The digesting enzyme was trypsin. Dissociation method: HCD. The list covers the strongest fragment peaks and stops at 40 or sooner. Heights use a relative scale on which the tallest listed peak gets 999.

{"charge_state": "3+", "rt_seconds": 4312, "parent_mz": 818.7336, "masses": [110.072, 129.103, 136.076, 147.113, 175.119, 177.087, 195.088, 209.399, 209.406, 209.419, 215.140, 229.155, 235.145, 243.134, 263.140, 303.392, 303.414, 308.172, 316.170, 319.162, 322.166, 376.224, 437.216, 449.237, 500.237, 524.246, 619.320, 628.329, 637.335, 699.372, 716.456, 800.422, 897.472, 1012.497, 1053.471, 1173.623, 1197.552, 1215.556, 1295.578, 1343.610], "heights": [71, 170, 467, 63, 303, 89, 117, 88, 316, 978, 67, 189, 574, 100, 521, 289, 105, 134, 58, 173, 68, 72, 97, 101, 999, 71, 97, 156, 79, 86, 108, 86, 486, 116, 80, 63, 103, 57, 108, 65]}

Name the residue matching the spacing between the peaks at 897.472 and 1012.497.
The peaks are 115.025 apart, matching aspartate (D) with residue mass 115.027.

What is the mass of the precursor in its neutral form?
It is 2453.179 Da, since (m/z − 1.00728) × 3 gives that value.

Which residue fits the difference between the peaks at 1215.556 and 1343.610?
A gap of 128.054 fits glutamine (Q), residue mass 128.059.

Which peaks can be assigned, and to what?
imm. H 110.072, imm. Y 136.076, y(2) 177.087, int(IE-CO) 215.140, a(2) 235.145, int(IE) 243.134, b(2) 263.140, b(3) 376.224, y(9)^2 449.237, y(5) 500.237, y(6) 628.329, y(7) 699.372, y(8) 800.422, y(9) 897.472, y(10) 1012.497, b(10)-H2O 1197.552, b(10) 1215.556, b(11) 1343.610

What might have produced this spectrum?
VYIEQEQHSTQVDPTAKPPESA (almost certain, 99%)